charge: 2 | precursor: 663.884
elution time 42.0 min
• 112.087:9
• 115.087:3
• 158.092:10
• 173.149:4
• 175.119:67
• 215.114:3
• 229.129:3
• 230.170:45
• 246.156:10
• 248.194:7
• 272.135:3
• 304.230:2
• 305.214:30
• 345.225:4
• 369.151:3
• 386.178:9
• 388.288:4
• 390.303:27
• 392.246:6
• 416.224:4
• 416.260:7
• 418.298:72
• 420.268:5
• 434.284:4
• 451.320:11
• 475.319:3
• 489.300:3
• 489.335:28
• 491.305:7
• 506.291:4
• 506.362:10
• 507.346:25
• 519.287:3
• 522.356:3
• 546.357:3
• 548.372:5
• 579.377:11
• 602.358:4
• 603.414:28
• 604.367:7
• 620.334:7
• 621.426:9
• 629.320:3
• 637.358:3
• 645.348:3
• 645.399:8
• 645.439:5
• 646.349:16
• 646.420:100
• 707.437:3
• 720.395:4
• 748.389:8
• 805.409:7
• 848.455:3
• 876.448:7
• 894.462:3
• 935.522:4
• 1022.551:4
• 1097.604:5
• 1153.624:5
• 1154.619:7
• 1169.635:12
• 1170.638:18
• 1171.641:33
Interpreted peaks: 451.320 = y1, 522.356 = y2, 579.377 = y3, 707.437 = y4, 935.522 = y7, 392.246 = b1, 506.291 = b3, 620.334 = b4, 748.389 = b5, 805.409 = b6, 876.448 = b7, 720.395 = a5, 848.455 = a7, 305.214 = intact tag
Candidate: [TMTpro]-SGGNQGAK[TMTpro] (0.90)
Modifications: a TMTpro tag on the N-terminus and a TMTpro tag on K8 | Chemical formula: C43[13C]14H97N13[15N]4O18 | Intensity explained: 14% | Bonds covered: 6 of 7 | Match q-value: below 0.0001 | Species: Homo sapiens | Measured neutral mass: 1325.753 Da | Residues whose order the peaks leave open: none

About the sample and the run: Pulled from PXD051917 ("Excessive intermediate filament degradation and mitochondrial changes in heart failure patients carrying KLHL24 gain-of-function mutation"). The analysed material came from Homo sapiens. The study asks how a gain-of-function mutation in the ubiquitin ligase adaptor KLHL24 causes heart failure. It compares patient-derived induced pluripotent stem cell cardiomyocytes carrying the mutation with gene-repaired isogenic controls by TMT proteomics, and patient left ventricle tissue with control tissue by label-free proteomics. Cleaved with trypsin. The peptide ions were fragmented by HCD; the mass spectrometer was Orbitrap Exploris 480.